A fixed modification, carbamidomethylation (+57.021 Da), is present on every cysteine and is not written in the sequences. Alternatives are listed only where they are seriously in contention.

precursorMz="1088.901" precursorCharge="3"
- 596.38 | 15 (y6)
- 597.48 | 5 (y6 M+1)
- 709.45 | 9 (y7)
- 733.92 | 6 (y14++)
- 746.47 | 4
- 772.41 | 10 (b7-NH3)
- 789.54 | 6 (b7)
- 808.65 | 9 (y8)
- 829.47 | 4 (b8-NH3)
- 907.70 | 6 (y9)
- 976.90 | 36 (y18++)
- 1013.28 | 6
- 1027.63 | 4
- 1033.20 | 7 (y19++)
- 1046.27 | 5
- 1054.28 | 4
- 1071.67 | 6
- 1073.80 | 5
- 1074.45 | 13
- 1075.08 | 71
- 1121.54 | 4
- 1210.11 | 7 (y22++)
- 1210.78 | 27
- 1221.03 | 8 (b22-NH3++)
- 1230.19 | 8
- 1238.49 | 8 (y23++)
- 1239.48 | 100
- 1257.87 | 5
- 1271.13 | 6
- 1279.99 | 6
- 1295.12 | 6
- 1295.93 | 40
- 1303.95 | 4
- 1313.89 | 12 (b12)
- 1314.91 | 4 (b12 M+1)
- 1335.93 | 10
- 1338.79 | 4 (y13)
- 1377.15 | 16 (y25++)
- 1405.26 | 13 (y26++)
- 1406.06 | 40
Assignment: (+43.01)-ANVKGYLGPEQLPDCLKGCDVVVIPAGVPR
Assignment confidence: very low, 35%
Measured neutral mass: 3263.681 Da

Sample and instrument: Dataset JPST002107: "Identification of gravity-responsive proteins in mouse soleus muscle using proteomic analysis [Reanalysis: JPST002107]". The sample material stems from Mus musculus. Recorded for this sample: strain: C57BL/6J; material: soleus muscle; treatment: hypergravity. Digestion protease: trypsin. MS instrument: LTQ Orbitrap Elite. Fragments were measured at unit resolution, so match them within 0.5 m/z.